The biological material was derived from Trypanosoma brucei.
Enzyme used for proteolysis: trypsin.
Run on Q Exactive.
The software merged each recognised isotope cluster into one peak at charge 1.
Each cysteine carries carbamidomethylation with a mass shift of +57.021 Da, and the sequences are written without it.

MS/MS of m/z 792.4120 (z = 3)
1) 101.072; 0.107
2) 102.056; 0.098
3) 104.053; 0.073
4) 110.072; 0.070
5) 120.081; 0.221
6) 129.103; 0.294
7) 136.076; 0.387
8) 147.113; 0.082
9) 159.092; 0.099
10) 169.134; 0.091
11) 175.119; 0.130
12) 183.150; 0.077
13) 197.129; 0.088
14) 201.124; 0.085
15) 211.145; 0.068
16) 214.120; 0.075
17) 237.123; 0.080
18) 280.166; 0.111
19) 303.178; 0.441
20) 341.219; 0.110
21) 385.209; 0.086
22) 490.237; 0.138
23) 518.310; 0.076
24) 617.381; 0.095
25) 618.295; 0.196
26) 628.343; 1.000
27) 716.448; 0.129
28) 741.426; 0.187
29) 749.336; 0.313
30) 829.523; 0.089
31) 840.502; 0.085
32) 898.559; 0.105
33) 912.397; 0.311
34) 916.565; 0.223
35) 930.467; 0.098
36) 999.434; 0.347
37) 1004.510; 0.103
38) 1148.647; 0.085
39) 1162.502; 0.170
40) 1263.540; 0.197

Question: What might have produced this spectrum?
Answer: GLPHIVVLSPVTYSYMQNNSR [near certain, 99%]

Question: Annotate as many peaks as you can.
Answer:
| m/z | ion |
|---|---|
| 175.119 | y1 |
| 490.237 | y4 |
| 618.295 | y5 |
| 749.336 | y6 |
| 912.397 | y7 |
| 999.434 | y8 |
| 1162.502 | y9 |
| 1263.540 | y10 |
| 518.310 | b5 |
| 617.381 | b6 |
| 716.448 | b7 |
| 829.523 | b8 |
| 916.565 | b9 |
| 898.559 | b9-H2O |
| 169.134 | int. PV-CO |
| 183.150 | int. LP-CO |
| 197.129 | int. PV |
| 201.124 | int. LS |
| 211.145 | int. LP |
| 385.209 | int. SPVT |
| 101.072 | imm(Q) |
| 104.053 | imm(M) |
| 110.072 | imm(H) |
| 136.076 | imm(Y) |